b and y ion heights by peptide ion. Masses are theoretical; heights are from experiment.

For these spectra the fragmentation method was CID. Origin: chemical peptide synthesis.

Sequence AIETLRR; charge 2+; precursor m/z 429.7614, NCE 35
175.119; 60 (y1) / 185.128; 29 (b2) / 273.180; 100 (y4++) / 314.171; 15 (b3) /
331.220; 9 (y2) / 337.701; 37 (y5++) / 342.706; 5 (b6++) / 394.243; 42 (y6++) /
415.219; 48 (b4) / 444.304; 8 (y3) / 528.303; 42 (b5) / 545.352; 23 (y4) /
674.394; 34 (y5) / 684.404; 86 (b6)

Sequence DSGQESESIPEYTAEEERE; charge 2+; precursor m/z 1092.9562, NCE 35
562.247; 2 (y4) / 691.289; 2 (y5) / 733.263; 2 (b7) / 762.326; 3 (y6) /
820.296; 2 (b8) / 863.374; 6 (y7) / 933.380; 17 (b9) / 991.927; 1 (y17++) /
1019.430; 3 (b18++) / 1026.438; 4 (y8) / 1035.443; 2 (y18++) / 1252.533; 100 (y10) /
1322.538; 2 (b12) / 1365.617; 4 (y11) / 1452.649; 5 (y12) / 1581.692; 1 (y13) /
1668.724; 2 (y14)

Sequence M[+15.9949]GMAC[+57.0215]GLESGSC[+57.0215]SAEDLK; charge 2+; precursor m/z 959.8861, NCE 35
336.105; 5 (b3) / 375.224; 10 (y3) / 407.142; 6 (b4) / 504.266; 12 (y4) /
567.172; 11 (b5) / 575.304; 8 (y5) / 591.751; 1 (y11++) / 624.194; 4 (b6) /
662.336; 21 (y6) / 676.804; 2 (y13++) / 737.278; 24 (b7) / 756.819; 6 (y14++) /
792.337; 4 (y15++) / 822.366; 19 (y7) / 857.858; 1 (y16++) / 866.320; 49 (b8) /
909.398; 18 (y8) / 966.420; 17 (y9) / 1010.374; 4 (b10) / 1053.452; 100 (y10) /
1097.406; 6 (b11) / 1182.494; 77 (y11) / 1257.437; 4 (b12) / 1295.578; 14 (y12) /
1344.469; 4 (b13) / 1352.600; 54 (y13) / 1415.506; 6 (b14) / 1512.630; 25 (y14) /
1544.548; 10 (b15) / 1583.668; 14 (y15) / 1659.575; 24 (b16) / 1772.659; 8 (b17)